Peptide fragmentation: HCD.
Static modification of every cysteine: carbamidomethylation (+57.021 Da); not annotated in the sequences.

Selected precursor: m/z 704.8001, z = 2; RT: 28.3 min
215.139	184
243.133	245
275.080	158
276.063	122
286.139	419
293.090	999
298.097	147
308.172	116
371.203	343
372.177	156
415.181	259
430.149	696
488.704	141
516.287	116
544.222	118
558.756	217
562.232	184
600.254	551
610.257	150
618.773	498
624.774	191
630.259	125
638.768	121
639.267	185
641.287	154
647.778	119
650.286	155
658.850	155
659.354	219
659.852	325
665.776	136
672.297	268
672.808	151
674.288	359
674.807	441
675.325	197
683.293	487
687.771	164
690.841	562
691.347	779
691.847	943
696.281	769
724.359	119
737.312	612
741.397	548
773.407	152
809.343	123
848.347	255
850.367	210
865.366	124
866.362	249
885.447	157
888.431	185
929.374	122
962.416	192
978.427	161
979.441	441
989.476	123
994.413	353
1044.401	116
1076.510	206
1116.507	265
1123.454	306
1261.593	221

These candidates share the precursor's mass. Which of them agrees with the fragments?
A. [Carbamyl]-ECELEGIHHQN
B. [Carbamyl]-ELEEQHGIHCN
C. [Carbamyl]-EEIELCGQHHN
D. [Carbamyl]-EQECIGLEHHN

(B)

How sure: firm, 99%
Assignments: 215.139 is LE-CO internal | 243.133 is LE internal | 275.080 is y2-H2O+ | 276.063 is y2-NH3+ | 286.139 is b2+ | 293.090 is y2+ | 298.097 is HC internal | 308.172 is HGI internal | 372.177 is LEE internal | 415.181 is b3+ | 430.149 is y3+ | 488.704 is y8-H2O++ | 544.222 is b4+ | 558.756 is b9++ | 562.232 is y9++ | 600.254 is y5+ | 610.257 is y10-NH3++ | 618.773 is y10++ | 630.259 is b10-NH3++ | 638.768 is b10++ | 639.267 is b10++ isotope | 696.281 is prec-NH3++ | 737.312 is y6+ | 809.343 is b6+ | 848.347 is b7-H2O+ | 865.366 is y7+ | 866.362 is b7+ | 962.416 is b8-NH3+ | 979.441 is b8+ | 994.413 is y8+ | 1116.507 is b9+ | 1123.454 is y9+